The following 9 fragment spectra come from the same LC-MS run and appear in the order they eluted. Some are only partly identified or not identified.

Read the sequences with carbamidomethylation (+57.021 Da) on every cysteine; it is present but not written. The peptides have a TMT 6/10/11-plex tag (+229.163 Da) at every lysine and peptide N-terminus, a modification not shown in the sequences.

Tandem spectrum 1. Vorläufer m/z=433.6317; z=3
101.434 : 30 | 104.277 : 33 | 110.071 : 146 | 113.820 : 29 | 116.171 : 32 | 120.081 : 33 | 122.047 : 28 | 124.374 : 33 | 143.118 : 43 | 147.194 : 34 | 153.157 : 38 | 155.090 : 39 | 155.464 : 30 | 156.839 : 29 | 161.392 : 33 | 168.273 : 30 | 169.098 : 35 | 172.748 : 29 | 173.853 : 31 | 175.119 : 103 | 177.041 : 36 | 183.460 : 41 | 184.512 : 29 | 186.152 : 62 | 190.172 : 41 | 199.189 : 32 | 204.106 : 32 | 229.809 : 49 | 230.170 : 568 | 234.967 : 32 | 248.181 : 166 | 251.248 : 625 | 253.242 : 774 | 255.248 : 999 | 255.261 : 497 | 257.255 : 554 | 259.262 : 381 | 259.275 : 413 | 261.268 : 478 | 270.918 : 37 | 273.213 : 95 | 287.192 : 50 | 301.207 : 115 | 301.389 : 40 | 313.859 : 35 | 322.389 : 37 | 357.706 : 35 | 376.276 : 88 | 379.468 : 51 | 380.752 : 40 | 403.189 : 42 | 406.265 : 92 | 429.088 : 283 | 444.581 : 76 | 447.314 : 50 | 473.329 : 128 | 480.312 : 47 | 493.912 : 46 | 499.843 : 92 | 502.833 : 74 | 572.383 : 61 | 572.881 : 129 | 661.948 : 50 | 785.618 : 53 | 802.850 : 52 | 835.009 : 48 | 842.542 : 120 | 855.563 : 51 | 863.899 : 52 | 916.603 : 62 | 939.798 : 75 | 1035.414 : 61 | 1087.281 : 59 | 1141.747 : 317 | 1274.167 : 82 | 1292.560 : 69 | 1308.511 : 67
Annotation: no assignments
Possible identities: none found

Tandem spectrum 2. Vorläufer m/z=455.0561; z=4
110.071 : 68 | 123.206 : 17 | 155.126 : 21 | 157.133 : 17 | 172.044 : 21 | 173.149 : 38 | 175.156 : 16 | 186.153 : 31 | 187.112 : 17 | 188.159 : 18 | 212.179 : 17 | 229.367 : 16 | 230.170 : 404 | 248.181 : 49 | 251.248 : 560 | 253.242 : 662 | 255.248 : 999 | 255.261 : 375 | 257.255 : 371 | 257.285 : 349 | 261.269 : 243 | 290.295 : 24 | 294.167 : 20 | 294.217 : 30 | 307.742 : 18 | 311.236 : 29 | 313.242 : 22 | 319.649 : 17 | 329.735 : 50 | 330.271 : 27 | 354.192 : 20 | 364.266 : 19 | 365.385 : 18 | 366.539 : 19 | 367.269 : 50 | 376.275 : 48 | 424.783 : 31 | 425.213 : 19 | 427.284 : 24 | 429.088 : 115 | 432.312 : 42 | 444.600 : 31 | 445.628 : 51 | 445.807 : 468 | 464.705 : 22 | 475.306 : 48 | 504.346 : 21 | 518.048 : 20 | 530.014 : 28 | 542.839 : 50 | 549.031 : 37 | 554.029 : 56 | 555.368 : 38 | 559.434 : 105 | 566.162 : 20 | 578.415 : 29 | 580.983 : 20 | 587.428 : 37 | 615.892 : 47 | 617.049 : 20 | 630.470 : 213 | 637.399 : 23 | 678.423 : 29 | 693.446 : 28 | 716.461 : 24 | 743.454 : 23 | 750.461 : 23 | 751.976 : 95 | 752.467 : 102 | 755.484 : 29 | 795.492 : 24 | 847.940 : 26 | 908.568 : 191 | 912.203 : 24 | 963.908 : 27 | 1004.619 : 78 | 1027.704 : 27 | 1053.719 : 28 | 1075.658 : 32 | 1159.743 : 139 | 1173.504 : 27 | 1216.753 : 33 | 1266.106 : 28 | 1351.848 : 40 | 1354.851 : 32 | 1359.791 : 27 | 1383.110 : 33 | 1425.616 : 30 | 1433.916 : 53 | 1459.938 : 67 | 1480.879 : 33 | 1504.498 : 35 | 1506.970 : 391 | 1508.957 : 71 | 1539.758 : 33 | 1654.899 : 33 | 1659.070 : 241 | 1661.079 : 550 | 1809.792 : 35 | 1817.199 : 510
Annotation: 230.170 -> cleaved tag, 294.217 -> b(1)^2, 329.735 -> b(2)^2, 367.269 -> y(2)^2, 376.275 -> y(1), 424.783 -> y(3)^2, 475.306 -> y(4)^2, 542.839 -> b(6)^2, 559.434 -> a(1), 587.428 -> b(1), 615.892 -> y(7)^2, 630.470 -> a(2), 1159.743 -> y(6), 1817.199 -> p
Possible identities:
1. KAPLTDKK 90%
Intensity explained: 18%; Protein match: SERPINE1 mRNA binding protein 1a (A0A3Q2FRG1); Protein's organism: Cyprinodon variegatus

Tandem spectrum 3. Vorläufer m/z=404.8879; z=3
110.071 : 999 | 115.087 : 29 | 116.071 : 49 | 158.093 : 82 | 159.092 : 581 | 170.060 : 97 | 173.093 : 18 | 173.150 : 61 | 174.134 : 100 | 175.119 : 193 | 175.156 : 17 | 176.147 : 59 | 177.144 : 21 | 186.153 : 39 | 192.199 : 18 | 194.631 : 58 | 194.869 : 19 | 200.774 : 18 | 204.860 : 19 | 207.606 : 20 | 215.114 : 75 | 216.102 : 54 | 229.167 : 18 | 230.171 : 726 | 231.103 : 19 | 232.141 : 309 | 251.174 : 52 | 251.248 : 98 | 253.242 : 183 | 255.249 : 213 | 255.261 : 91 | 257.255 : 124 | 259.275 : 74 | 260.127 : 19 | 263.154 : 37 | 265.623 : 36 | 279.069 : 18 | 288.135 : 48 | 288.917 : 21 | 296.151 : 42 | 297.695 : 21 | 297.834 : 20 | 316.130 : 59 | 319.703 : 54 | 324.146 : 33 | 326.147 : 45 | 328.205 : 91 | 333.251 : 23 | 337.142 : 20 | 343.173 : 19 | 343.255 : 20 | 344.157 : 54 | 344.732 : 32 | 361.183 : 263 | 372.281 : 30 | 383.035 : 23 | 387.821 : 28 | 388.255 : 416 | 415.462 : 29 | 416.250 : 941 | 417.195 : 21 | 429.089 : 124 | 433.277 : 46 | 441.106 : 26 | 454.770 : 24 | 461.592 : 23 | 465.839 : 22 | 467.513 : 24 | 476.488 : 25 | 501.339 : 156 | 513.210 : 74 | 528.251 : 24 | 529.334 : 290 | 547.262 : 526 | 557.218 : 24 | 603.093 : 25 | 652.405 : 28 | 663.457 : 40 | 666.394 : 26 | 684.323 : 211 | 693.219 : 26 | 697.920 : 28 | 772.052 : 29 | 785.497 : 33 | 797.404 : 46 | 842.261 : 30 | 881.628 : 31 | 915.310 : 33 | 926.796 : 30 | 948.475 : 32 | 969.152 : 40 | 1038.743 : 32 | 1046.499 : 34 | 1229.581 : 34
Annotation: 110.071 -> immonium H, 158.093 -> y(1)-17, 159.092 -> immonium W, 175.119 -> y(1), 215.114 -> y(2)-17, 230.171 -> cleaved tag, 232.141 -> y(2), 265.623 -> y(4)-17^2, 288.135 -> WE-28 internal, 296.151 -> HW-28 internal, 316.130 -> WE internal, 324.146 -> HW internal, 343.173 -> y(3)-18, 344.157 -> y(3)-17, 361.183 -> y(3), 388.255 -> a(1), 416.250 -> b(1), 501.339 -> a(2), 529.334 -> b(2), 547.262 -> y(4), 666.394 -> b(3), 684.323 -> y(5), 797.404 -> y(6)
Possible identities:
1. WIHWEGR 95%
Intensity explained: 67%

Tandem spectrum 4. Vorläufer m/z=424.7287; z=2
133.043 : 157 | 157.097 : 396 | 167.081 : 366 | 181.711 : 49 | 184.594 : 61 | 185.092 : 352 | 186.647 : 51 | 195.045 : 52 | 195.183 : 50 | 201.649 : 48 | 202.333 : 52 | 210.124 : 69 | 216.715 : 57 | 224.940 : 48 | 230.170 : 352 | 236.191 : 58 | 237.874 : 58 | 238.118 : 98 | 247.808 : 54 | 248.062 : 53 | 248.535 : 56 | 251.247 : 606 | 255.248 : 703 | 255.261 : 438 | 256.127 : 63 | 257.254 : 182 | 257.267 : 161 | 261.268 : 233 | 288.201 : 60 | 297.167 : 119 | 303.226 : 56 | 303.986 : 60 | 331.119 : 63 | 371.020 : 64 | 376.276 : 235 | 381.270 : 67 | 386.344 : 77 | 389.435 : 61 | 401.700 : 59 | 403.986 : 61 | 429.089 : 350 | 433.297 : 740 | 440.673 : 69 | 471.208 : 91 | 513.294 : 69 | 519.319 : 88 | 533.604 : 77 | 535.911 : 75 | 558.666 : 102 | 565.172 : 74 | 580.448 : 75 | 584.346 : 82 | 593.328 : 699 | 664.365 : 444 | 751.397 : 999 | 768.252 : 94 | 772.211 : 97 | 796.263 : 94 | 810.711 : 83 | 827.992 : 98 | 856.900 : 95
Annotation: no assignments
Possible identities: unknown

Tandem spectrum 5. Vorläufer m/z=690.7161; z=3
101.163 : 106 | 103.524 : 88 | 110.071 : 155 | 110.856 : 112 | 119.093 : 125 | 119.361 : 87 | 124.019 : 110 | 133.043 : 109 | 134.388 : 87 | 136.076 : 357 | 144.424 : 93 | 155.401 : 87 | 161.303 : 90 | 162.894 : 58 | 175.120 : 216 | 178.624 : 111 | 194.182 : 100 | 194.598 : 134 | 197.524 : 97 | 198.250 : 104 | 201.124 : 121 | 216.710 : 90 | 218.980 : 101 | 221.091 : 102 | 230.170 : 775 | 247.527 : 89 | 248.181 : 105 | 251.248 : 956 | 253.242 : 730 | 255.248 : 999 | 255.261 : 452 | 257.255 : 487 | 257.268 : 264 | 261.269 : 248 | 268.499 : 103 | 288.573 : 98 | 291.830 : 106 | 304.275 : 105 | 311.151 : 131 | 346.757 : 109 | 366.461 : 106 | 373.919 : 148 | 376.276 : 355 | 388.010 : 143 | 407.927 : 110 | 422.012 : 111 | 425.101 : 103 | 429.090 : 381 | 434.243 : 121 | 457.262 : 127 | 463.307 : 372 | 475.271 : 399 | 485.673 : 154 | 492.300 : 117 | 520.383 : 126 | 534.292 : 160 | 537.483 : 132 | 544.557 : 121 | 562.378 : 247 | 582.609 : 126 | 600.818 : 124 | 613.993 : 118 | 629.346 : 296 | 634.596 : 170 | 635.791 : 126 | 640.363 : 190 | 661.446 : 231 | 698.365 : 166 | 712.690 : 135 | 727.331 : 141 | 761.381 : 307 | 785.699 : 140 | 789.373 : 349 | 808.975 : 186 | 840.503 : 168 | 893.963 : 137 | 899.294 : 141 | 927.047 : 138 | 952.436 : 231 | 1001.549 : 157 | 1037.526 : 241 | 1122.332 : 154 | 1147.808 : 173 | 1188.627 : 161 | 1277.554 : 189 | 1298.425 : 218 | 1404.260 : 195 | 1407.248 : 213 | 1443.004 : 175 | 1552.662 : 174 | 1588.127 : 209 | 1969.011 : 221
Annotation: 133.043 -> immonium C(cam), 136.076 -> immonium Y, 230.170 -> cleaved tag, 376.276 -> y(1), 457.262 -> b(3)-18, 463.307 -> y(2), 475.271 -> b(3), 562.378 -> y(3), 629.346 -> b(5), 661.446 -> y(4), 761.381 -> a(6), 789.373 -> b(6), 952.436 -> b(7)
Possible identities:
1. GTSPGCYLSGSLVVSK 99%
Intensity explained: 23%

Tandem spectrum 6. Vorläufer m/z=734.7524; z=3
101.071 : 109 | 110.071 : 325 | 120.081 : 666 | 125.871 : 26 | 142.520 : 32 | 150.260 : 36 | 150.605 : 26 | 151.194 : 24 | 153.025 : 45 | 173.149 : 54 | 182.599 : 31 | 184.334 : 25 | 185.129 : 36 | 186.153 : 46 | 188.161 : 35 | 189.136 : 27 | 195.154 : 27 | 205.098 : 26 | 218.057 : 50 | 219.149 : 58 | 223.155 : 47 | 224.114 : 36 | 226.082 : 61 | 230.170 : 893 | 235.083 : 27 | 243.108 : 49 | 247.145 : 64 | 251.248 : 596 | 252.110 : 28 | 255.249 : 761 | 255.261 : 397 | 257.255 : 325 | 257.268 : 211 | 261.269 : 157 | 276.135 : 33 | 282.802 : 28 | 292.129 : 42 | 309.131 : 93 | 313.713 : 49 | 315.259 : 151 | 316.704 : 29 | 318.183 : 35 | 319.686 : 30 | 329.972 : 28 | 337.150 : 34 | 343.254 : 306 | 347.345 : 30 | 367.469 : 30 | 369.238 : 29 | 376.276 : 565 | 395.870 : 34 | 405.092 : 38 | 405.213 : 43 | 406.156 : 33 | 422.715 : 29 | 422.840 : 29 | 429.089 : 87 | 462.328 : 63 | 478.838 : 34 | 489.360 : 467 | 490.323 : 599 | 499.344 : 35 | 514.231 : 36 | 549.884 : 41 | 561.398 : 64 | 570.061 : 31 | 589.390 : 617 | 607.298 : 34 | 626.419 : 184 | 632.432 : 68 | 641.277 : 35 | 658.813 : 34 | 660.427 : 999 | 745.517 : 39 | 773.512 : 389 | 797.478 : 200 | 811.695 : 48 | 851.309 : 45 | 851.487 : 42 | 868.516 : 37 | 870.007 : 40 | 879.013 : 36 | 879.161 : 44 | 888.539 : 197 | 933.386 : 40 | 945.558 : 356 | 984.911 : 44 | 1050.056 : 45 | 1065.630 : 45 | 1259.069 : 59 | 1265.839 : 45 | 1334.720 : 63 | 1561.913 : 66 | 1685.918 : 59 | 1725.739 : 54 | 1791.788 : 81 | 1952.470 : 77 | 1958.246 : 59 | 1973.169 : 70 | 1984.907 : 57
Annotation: no assignments
Possible identities: none found

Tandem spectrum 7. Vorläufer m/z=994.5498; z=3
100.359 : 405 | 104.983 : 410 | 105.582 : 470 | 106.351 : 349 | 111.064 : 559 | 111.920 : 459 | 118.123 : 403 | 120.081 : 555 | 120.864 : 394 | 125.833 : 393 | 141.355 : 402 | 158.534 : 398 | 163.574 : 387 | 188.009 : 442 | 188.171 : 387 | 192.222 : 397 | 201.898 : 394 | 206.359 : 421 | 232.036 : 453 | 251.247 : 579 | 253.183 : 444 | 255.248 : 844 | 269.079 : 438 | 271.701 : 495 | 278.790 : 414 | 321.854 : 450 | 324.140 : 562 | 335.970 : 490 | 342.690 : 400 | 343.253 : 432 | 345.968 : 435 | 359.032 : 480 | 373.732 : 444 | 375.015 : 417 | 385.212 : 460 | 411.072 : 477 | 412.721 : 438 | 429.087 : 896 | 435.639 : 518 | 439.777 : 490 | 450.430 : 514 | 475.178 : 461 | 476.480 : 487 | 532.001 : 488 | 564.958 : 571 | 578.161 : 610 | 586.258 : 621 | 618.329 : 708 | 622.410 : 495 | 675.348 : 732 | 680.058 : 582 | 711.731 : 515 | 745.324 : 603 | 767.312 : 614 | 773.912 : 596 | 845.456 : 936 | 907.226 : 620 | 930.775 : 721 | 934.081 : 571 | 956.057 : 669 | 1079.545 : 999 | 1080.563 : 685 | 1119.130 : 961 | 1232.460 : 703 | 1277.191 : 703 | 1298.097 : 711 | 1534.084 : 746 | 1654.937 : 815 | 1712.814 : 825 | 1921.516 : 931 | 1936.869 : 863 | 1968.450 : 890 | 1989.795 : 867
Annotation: 120.081 -> immonium F, 618.329 -> b(4), 622.410 -> y(3), 675.348 -> b(5), 845.456 -> b(7), 1079.545 -> b(9)
Possible identities:
1. SVSDGLGFSVVGLNPTGTASQGVFVK 55%

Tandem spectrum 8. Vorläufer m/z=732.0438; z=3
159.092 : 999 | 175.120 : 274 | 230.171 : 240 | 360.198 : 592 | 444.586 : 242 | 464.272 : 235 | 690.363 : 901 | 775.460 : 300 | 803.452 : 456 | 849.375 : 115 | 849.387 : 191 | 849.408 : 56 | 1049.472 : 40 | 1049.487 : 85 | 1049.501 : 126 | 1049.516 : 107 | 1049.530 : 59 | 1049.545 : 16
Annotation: 159.092 -> immonium W, 175.120 -> y(1), 230.171 -> cleaved tag, 360.198 -> y(3), 464.272 -> b(2), 690.363 -> b(4), 803.452 -> b(5), 849.387 -> y(7), 1049.501 -> y(9)
Possible identities:
1. FSPELWGVSLCTIDGQR 90%
Intensity explained: 80%

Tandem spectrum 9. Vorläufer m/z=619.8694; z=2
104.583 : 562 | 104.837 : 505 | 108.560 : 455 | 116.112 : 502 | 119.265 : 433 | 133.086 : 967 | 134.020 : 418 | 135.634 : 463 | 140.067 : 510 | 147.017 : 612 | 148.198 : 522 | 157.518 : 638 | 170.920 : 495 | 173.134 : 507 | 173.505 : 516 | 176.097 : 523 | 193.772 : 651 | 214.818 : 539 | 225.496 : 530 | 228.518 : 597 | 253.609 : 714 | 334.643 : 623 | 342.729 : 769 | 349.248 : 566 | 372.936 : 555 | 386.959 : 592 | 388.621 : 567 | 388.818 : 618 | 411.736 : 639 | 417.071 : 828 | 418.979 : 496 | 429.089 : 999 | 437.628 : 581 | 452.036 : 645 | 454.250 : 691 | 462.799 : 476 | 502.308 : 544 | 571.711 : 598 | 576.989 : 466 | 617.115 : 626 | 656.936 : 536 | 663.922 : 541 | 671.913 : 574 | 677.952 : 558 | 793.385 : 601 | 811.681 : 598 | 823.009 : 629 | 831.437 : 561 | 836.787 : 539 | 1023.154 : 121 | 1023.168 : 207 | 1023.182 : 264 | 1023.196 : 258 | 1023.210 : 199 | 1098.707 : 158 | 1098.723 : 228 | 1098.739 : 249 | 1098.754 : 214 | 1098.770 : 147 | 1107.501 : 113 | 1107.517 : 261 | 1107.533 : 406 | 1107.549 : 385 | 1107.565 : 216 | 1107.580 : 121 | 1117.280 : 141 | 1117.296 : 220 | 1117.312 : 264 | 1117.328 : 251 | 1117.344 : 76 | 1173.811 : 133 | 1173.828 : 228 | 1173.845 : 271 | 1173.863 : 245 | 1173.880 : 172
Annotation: no assignments
Possible identities: unassigned

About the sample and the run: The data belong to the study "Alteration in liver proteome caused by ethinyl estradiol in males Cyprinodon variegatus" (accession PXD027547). Species sampled: Cyprinodon variegatus. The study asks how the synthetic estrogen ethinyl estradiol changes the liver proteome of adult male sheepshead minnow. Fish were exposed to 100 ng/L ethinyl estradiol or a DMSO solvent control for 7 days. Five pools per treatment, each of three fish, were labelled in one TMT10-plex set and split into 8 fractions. Sample details: run type: fraction series; material: liver; sex: male; TMT mix: 5 ethinyl estradiol 100 ng/L pools and 5 solvent control (DMSO) pools; time: 7 days exposure. Proteolytic enzyme: trypsin. For these measurements the instrument was LTQ Orbitrap Elite.